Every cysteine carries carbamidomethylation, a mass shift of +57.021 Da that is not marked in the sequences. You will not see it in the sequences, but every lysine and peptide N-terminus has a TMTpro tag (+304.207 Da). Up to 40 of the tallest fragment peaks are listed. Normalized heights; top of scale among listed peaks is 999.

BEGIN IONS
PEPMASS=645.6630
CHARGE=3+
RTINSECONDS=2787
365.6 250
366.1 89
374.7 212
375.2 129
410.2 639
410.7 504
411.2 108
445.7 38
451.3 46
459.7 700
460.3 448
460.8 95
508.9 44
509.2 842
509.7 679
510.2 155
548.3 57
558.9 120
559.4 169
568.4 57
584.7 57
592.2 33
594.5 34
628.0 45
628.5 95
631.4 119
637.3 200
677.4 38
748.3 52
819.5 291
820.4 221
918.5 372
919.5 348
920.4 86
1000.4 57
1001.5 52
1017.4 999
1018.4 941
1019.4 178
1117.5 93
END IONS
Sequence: DGATVAVPNDTTNEAR
Chance of being right: 90%
Other candidates: none in contention
Modifications: only the fixed ones; Elemental formula: C73[13C]7H132N22[15N]2O31; Mass error: +0.3 ppm; Explained intensity: 34%; Backbone bonds with an ion: 5 of 15; Protein: Lipoprotein (KY5_1344c, A0A291Q426); Protein positions: 136-151; Protein's organism: Streptomyces formicae; Order not shown by the fragments: D1-A3, T4-V5, P8-N13, E14-R16
Fragment annotation: b(5)++ = 374.7, y(3)+ = 375.2, y(9)++ = 509.2, b(3)+ = 548.3, y(10)++ = 558.9, y(11)++ = 594.5, b(4)-H2O+ = 631.4, b(5)+ = 748.3, b(6)+ = 819.5, b(7)+ = 918.5, y(9)-NH3+ = 1000.4, y(9)+ = 1017.4

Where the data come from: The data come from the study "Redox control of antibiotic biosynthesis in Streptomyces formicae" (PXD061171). Sample organism: Streptomyces formicae. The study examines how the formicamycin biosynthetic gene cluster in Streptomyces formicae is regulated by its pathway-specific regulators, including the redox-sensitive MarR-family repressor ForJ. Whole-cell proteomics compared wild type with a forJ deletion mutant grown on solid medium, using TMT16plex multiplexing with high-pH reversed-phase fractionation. Sample details: material: whole-cell biomass; medium: SFM agar; time: 5 days growth. The peptides result from digestion with trypsin. MS/MS on Orbitrap Eclipse, fragmentation by CID. Fragments were measured at unit resolution, so match them within 0.5 m/z.